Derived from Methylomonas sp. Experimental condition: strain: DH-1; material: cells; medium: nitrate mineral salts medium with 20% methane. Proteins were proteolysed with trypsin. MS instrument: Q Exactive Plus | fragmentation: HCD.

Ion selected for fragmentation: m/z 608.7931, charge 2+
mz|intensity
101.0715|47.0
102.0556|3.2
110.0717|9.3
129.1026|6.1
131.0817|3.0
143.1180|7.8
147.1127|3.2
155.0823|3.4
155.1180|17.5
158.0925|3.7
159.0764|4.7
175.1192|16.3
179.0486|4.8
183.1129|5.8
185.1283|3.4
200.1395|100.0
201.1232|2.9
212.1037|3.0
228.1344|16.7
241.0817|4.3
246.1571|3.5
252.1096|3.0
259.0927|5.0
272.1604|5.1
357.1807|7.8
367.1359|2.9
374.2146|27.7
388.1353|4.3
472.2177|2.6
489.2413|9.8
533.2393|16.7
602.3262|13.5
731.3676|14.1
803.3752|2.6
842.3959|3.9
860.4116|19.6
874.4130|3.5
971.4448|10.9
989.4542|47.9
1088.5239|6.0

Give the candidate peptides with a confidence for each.
1. [Carbamidomethyl]-AVEEEIDQAR (85%)

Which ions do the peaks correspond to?
y1 +R = 175.1192; y2 +A = 246.1571; y3 +Q = 374.2146; y4 +D = 489.2413; y5 +I = 602.3262; y6 +E = 731.3676; y7 +E = 860.4116; y8 +E = 989.4542; y9 +V = 1088.5239; b2 +[Carbamidomethyl]-AV = 228.1344; b3 +E = 357.1807; y1-NH3 = 158.0925; y4-NH3 = 472.2177; y7-H2O = 842.3959; a1 = 101.0715; a2 = 200.1395; int. EE-H2O = 241.0817; int. EE = 259.0927; int. EEE = 388.1353; imm(E) = 102.0556

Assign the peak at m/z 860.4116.
The signal at m/z 860.4116 corresponds to y7, namely the last 7 residues (EEIDQAR), charge 1+.

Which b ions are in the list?
b2 and b3.